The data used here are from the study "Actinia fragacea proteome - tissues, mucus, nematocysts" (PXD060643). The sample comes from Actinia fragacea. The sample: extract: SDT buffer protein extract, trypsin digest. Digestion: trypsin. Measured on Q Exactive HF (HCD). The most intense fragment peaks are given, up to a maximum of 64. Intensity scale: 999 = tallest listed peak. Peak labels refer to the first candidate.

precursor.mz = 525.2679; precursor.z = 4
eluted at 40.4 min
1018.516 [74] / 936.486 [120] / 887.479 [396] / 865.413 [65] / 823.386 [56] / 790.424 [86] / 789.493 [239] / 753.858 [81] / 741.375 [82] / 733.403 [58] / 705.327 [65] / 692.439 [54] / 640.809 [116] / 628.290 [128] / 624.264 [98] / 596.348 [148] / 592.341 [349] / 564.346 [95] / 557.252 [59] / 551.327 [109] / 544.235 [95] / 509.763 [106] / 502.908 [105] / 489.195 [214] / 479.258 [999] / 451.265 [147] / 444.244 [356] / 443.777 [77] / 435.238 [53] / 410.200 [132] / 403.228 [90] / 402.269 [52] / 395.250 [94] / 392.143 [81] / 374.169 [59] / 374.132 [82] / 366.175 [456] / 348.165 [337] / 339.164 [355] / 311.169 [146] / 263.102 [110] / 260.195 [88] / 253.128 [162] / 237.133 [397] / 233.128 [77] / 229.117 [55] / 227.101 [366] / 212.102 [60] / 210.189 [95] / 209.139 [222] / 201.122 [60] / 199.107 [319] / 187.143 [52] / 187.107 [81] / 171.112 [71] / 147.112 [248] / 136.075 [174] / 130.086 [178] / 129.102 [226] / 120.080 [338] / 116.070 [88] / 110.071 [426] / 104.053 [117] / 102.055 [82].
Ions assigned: 147.112 = y1 | 260.195 = y2 | 402.269 = y4 | 596.348 = y6 | 733.403 = y7 | 790.424 = y8 | 887.479 = y9 | 444.244 = y9²⁺ | 1018.516 = y10 | 509.763 = y10²⁺ | 640.809 = y12²⁺ | 705.327 = y13²⁺ | 753.858 = y14²⁺ | 502.908 = y14³⁺ | 237.133 = b2 | 366.175 = b3 | 479.258 = b4 | 592.341 = b5 | 129.102 = y1-H2O | 130.086 = y1-NH3 | 348.165 = b3-H2O | 209.139 = a2 | 451.265 = a4 | 564.346 = a5 | 199.107 = internal PE-CO | 201.122 = internal VE-CO | 227.101 = internal PE | 229.117 = internal VE | 263.102 = internal FD | 374.132 = internal EFD-H2O | 374.169 = internal PEF | 392.143 = internal EFD | 489.195 = internal PEFD | 557.252 = internal PGHGHA | 102.055 = Imm-E | 104.053 = Imm-M | 110.071 = Imm-H | 120.080 = Imm-F
Best hit: HVEIIPEFDMPGHGHAAIK, probability 99%
Modified residues: none
Bonds covered: 14 of 18
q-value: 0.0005
Protein: beta-N-acetylhexosaminidase (LOC116300351, A0A6P8IF06)
Residues: 439-457
Precursor neutral mass: 2097.042 Da
Stretches of unproven order: H1-V2, F8-D9, G14-H15